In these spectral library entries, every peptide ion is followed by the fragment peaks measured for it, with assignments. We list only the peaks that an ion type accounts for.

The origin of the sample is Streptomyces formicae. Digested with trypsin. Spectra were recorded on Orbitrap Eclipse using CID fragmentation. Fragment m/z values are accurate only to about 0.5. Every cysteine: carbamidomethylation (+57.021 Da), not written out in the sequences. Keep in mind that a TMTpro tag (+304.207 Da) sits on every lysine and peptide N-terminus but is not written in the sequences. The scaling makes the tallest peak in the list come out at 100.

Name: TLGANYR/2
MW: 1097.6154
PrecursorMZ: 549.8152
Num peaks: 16
175.10 9 y(1)
321.11 12 y(2)-17
338.13 5 y(2)
406.20 22 b(1)
435.16 5 y(3)-17
519.33 19 b(2)
523.27 14 y(4)
540.81 100 prec-18^2
576.33 13 b(3)
580.28 16 y(5)
647.44 29 b(4)
693.47 23 y(6)
761.45 45 b(5)
896.49 5 a(6)
924.51 29 b(6)
925.49 4 b(6) M+1
Estimated confidence: almost certain, 99%

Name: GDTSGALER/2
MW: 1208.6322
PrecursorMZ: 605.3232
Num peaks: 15
175.14 7 y(1)
287.07 3 y(2)-17
362.22 4 b(1)
477.25 84 b(2)
578.32 3 b(3)
596.38 36 prec-18^2
632.30 3 y(6)
665.41 6 b(4)
722.40 10 b(5)
733.36 100 y(7)
793.40 29 b(6)
830.40 4 y(8)-18
848.38 4 y(8)
906.51 21 b(7)
1035.50 50 b(8)
Estimated confidence: almost certain, 99%

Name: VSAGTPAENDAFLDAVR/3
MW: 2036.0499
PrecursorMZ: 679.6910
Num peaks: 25
274.14 6 y(2)
345.20 9 y(3)
404.24 9 b(1)
460.26 29 y(4)
461.21 10 y(4) M+1
500.42 12 b(8)-18^2
509.32 7 b(8)^2
557.29 7 b(9)-18^2
573.30 24 y(5)
574.40 10 y(5) M+1
614.78 9 b(10)-18^2
623.68 8 b(10)^2
650.23 14 b(11)-18^2 or y(12)-18^2
659.30 72 y(12)^2 or b(11)^2
720.42 100 y(6) or b(5)
733.30 22 b(12)^2
789.88 19 b(13)^2
791.46 16 y(7)
792.40 10 y(7) M+1
882.39 9 b(15)^2
906.44 7 y(8)
932.39 38 b(16)^2
1020.46 15 y(9)
1021.45 11 y(9) M+1
1149.51 5 y(10)
Estimated confidence: almost certain, 99%

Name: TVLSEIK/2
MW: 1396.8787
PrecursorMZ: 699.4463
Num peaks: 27
406.20 52 b(1)
451.35 87 y(1)
477.28 5 a(2)
487.34 11 b(2)-18
505.34 51 b(2)
506.42 5 b(2) M+1
564.47 87 y(2)
565.37 6 y(2) M+1
590.33 7 a(3)
618.41 91 b(3)
619.45 8 b(3) M+1
675.41 14 y(3)-18
676.30 6 y(3)-18 M+1
677.42 12 a(4)
687.51 9 b(4)-18
690.45 76 prec-18^2
693.59 12 y(3)
705.58 8 b(4)
780.49 100 y(4)
816.42 8 b(5)-18
834.53 84 b(5)
835.39 13 b(5) M+1
893.57 86 y(5)
894.69 9 y(5) M+1
947.58 91 b(6)
992.62 66 y(6)
993.57 8 y(6) M+1
Estimated confidence: almost certain, 99%

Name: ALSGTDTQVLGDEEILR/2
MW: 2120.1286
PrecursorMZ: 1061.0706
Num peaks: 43
376.22 21 b(1)
401.26 4 y(3)
489.34 19 b(2)
530.29 8 y(4)
576.41 14 b(3)
659.36 57 y(5)
660.34 6 y(5) M+1
734.41 6 b(5)
774.34 4 y(6)
831.48 36 y(7) or b(6)-18
849.48 71 b(6)
850.48 6 b(6) M+1
944.45 28 y(8)
945.37 4 y(8) M+1
950.51 7 b(7)
1043.58 18 y(9)
1051.98 8 prec-18^2
1078.53 17 b(8)
1171.70 7 y(10)
1177.61 33 b(9)
1178.56 6 b(9) M+1
1272.69 100 y(11)
1290.68 35 b(10)
1291.58 5 b(10) M+1
1347.89 4 b(11)
1387.72 14 y(12)
1444.74 5 b(12)-18
1462.71 63 b(12)
1463.69 9 b(12) M+1
1488.72 8 y(13)
1545.77 32 y(14)
1546.72 9 y(14) M+1
1591.79 10 b(13)
1614.76 4 y(15)-18
1632.77 52 y(15)
1633.71 14 y(15) M+1
1720.75 6 b(14)
1745.85 39 y(16)
1746.91 13 y(16) M+1
1816.84 9 b(15)-17
1833.93 6 b(15)
1946.94 13 b(16)
1947.91 4 b(16) M+1
Estimated confidence: almost certain, 99%

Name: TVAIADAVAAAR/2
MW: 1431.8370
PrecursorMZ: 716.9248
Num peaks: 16
406.31 16 b(1)
505.32 13 b(2)
558.40 100 y(6)
576.32 28 b(3)
673.40 22 y(7)
689.43 22 b(4)
707.89 34 prec-18^2
744.36 17 y(8)
857.49 16 y(9)
875.55 78 b(6)
928.51 38 y(10)
946.53 8 b(7)
1027.51 32 y(11)
1028.51 7 y(11) M+1
1045.63 12 b(8)
1187.61 10 b(10)
Estimated confidence: almost certain, 99%